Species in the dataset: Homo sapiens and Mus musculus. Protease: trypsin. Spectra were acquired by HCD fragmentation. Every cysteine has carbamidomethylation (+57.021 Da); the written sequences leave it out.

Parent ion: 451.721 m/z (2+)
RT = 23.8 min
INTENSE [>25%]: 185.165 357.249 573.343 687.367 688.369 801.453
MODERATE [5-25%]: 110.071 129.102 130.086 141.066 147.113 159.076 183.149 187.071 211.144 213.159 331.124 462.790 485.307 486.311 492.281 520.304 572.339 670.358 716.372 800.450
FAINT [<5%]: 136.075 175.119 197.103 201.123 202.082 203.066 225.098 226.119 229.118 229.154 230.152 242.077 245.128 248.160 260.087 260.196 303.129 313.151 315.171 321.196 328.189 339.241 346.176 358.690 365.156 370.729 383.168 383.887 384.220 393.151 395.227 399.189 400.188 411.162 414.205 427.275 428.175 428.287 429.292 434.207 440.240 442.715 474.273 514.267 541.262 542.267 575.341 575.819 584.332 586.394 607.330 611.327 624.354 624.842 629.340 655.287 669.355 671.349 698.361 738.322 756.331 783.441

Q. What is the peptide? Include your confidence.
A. GESHPFTK
Confidence: 99%
Alternatives: none close

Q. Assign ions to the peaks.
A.
- y1+, 147.11
- a2+, 159.08
- y4+, 492.28
- y1-H2O+, 129.10
- y1-NH3+, 130.09
- b2+, 187.07
- imm. H, 110.07
- y6+, 716.37
- y2+, 248.16
- a4+, 383.17
- b4+, 411.16
- y6++, 358.69
- p-H2O++, 442.72
- y7-H2O++, 414.21
- y5-H2O+, 611.33
- b4-H2O+, 393.15
- y2-H2O+, 230.15
- b6+, 655.29
- y3+, 395.23
- y4-H2O+, 474.27
- y5++, 315.17
- y5+, 629.34
- b7-H2O+, 738.32
- y6-H2O+, 698.36
- b7+, 756.33

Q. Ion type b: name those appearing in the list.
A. b2, b4, b6 and b7.

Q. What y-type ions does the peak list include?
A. y1, y2, y3, y4, y5 and y6.